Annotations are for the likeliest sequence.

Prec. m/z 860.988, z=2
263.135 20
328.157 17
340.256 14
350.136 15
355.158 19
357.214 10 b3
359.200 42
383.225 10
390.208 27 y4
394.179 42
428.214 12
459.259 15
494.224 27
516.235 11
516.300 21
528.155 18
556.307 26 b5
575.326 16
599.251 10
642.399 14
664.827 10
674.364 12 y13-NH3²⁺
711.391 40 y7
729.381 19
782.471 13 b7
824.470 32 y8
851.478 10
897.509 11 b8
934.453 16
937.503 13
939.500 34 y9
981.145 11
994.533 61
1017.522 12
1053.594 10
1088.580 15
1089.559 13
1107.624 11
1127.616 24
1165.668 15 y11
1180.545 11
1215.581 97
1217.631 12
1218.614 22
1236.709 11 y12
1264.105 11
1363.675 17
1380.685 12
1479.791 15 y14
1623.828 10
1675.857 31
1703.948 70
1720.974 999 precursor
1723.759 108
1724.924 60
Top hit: KLN[+0.9840]QALLDLHALGSAR
Conf.: 85%
Next best: none
PTMs: deamidation on N3 | Formula: C75H129N23O23 | Matched intensity: 55% | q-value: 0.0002 | From protein: Ferritin light chain (FTL, P02792) | Location: 106-121 | Taxon: Homo sapiens | Measured neutral mass: 1719.961 Da

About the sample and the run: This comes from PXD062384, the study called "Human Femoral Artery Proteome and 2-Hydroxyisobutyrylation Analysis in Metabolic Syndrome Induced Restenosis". The sample material stems from Homo sapiens. Proteolysis was carried out with trypsin. Data acquired on timsTOF Pro. These are deconvoluted peaks, so an ion of higher charge, the precursor included, can appear at its 1+ m/z.